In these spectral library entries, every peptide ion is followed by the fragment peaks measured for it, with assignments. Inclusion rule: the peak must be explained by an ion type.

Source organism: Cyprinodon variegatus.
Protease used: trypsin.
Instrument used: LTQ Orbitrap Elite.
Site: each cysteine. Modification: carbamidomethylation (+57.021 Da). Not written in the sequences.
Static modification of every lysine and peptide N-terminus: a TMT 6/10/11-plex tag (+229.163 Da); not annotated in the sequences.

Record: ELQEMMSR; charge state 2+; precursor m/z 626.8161
1. 230.170 100 = whole tag
2. 1252.621 81 = p
3. 729.397 73 = b4
4. 175.119 48 = y1
5. 600.355 42 = b3
6. 359.213 40 = b1
7. 894.418 28 = y7
8. 860.437 24 = b5
9. 371.193 23 = internal-LQE
10. 472.297 22 = b2
11. 701.403 20 = a4
12. 104.053 20 = imm(M)
13. 331.218 19 = a1
14. 524.232 17 = y4
15. 158.092 17 = y1-17
16. 245.124 16 = y2-17
17. 781.333 14 = y6
18. 376.165 8 = y3-17
Assignment confidence: 0.99

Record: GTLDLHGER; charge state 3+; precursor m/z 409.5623
1. 498.242 100 = y4
2. 616.350 94 = b4
3. 110.071 87 = imm(H)
4. 361.183 78 = y3
5. 388.240 50 = b2
6. 175.119 35 = y1
7. 501.323 21 = b3
8. 360.245 19 = a2
9. 230.171 16 = whole tag
10. 287.192 13 = b1
11. 195.088 13 = internal-HG
12. 158.093 12 = y1-17
13. 726.353 11 = y6
14. 473.329 10 = a3
15. 159.077 8 = internal-GE-28
16. 481.216 7 = y4-17
17. 187.071 7 = internal-GE
18. 611.326 7 = y5
19. 344.157 6 = y3-17
20. 251.151 5 = internal-LH
21. 304.163 4 = y2
Assignment confidence: 0.99

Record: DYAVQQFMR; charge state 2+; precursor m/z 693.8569
1. 579.297 100 = b3
2. 230.170 89 = whole tag
3. 678.365 55 = b4
4. 1386.699 54 = p
5. 175.119 49 = y1
6. 120.081 41 = imm(F)
7. 345.197 40 = b1
8. 136.076 34 = imm(Y)
9. 508.261 33 = b2
10. 1042.518 25 = y8
11. 806.427 25 = b5
12. 101.071 16 = imm(Q)
13. 158.093 16 = y1-17
14. 808.419 16 = y6
15. 289.134 11 = y2-17
16. 480.266 11 = a2
17. 551.305 10 = a3
Assignment confidence: 0.99